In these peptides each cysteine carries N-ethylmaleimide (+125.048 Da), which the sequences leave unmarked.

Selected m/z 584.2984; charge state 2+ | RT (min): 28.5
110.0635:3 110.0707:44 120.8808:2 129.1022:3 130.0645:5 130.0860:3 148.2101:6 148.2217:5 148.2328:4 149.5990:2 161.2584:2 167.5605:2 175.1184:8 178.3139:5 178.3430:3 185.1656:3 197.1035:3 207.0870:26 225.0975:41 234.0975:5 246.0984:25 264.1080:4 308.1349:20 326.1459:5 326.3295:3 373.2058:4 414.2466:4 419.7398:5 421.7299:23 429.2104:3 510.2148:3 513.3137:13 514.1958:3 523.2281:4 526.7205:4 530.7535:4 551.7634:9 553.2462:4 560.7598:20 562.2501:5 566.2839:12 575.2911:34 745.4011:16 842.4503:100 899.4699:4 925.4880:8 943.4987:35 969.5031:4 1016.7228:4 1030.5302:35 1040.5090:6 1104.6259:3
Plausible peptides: {"HSTPPFSPAAR": "99%"}
Modifications: none; Formula: C52H78N16O15; Calculated mass: 1166.5833 Da; Intensity explained: 68%; Bond coverage: 6 of 10; Measured neutral mass: 1166.582 Da; Order not shown by the fragments: P5-S7, P8-A10
What each peak is:
| m/z | ion |
|---|---|
| 175.12 | y1 +R |
| 414.25 | y4 +PAA |
| 745.40 | y7 +PFS |
| 373.21 | y7^2 |
| 842.45 | y8 +P |
| 421.73 | y8^2 |
| 943.50 | y9 +T |
| 1030.53 | y10 +S |
| 225.10 | b2 +HS |
| 326.15 | b3 +T |
| 925.49 | y9-18 |
| 207.09 | b2-18 |
| 308.13 | b3-18 |
| 197.10 | a2 |
| 575.29 | precursor-18^2 |
| 429.21 | internal PPFS |
| 110.07 | imm(H) |

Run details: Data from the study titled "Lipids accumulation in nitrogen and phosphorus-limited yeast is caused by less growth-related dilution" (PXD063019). Species in the dataset: Yarrowia lipolytica and Rhodotorula toruloides. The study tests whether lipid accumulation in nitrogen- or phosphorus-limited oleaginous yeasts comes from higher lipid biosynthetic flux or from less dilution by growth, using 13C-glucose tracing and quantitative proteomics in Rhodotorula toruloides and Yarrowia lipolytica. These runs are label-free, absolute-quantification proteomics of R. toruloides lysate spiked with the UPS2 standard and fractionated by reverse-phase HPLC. The sample: strain: IFO0880; material: cells; method: label-free data-dependent acquisition, Orbitrap Fusion Lumos. Digestion of the proteins employed trypsin. Fragmentation method: HCD.